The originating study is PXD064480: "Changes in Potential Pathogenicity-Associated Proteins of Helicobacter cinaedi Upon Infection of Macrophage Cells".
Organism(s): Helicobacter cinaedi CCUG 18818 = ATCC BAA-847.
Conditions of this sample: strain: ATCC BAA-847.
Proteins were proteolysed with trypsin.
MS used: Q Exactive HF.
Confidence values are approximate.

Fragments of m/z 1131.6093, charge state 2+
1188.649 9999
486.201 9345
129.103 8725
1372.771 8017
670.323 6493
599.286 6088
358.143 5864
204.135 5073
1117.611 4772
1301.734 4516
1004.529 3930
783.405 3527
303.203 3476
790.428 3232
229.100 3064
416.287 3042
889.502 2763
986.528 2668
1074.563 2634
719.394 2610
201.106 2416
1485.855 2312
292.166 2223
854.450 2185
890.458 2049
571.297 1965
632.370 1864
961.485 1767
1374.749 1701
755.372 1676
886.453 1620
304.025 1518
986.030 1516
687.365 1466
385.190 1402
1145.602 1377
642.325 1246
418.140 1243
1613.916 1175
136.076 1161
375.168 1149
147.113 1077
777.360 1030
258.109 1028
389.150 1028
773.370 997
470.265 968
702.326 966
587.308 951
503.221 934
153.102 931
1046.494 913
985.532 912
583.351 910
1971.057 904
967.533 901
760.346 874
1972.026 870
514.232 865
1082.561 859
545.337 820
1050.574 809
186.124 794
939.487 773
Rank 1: YKPMEQIAIALDVASSELVGK - 0.99
Modifications: none | Calculated mass: 2261.1977 Da | Error: +2.8 ppm | Share of listed intensity explained: 76% | Backbone bonds with an ion: 16 of 20 | Protein: Enolase (eno, A0AAI8MKV9) | Residues: 231-251 | Precursor neutral mass: 2261.204 Da | Order not fixed by the main ion series: Y1-K2, P3-E5
Fragment matches:
- 129.103: y1-H2O
- 136.076: imm(Y)
- 147.113: y1
- 186.124: y2-H2O
- 201.106: int(PM-CO)
- 204.135: y2
- 229.100: int(PM)
- 258.109: int(EQ)
- 292.166: b2
- 303.203: y3
- 358.143: int(PME)
- 389.150: int(MEQ)
- 416.287: y4
- 486.201: int(PMEQ)
- 545.337: y5
- 599.286: int(PMEQI)
- 670.323: int(PMEQIA)
- 687.365: b12^2
- 719.394: y7
- 777.360: b6
- 790.428: y8
- 889.502: y9
- 961.485: b8
- 986.030: y19^2
- 986.528: y19^2+i
- 1004.529: y10
- 1074.563: b9
- 1117.611: y11
- 1145.602: b10
- 1188.649: y12
- 1301.734: y13
- 1372.771: y14
- 1485.855: y15
- 1613.916: y16
- 1971.057: y19